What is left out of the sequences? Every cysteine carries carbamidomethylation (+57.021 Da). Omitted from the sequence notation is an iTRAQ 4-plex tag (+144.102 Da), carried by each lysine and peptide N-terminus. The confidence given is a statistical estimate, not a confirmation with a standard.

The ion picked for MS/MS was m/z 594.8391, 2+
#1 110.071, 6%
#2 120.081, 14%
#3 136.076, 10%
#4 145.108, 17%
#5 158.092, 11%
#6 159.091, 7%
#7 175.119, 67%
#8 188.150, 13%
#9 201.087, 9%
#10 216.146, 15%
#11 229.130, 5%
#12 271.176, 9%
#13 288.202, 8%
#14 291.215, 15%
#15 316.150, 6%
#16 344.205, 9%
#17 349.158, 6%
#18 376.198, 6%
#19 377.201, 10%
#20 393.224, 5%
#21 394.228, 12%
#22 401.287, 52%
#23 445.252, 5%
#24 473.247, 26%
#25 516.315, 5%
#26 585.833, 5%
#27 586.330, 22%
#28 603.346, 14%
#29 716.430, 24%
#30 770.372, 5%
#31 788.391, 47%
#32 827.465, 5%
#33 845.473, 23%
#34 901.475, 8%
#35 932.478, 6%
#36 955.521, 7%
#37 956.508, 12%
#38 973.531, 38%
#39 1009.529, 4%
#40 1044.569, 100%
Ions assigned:
* 175.119 = y1 +R
* 288.202 = y2 +L
* 401.287 = y3 +L
* 516.315 = y4 +D
* 603.346 = y5 +S
* 716.430 = y6 +L
* 845.473 = y7 +E
* 973.531 = y8 +Q
* 216.146 = b1 +A
* 344.205 = b2 +Q
* 473.247 = b3 +E
* 586.330 = b4 +L
* 788.391 = b6 +SD
* 901.475 = b7 +L
* 158.092 = y1-17
* 271.176 = y2-17
* 827.465 = y7-18
* 955.521 = y8-18
* 956.508 = y8-17
* 188.150 = a1
* 445.252 = a3
* 585.833 = precursor-18^2+
* 316.150 = int(LSD)
* 145.108 = intact tag
Assignment: AQELSDLLR
How sure: 99%
Bonds covered: 8 of 8
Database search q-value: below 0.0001
Protein match: Haloacid dehalogenase-like hydrolase domain-containing 5 (Hdhd5, Q91WM2)
Location: 100-108
Neutral mass: 1187.664 Da
Stretches of unproven order: none

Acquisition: Organism(s): Mus musculus. Conditions of this sample: material: sperm; itraq mix: Cmtm4 knockout and wild type. Proteins were proteolysed with trypsin. The mass spectrometer was Q Exactive.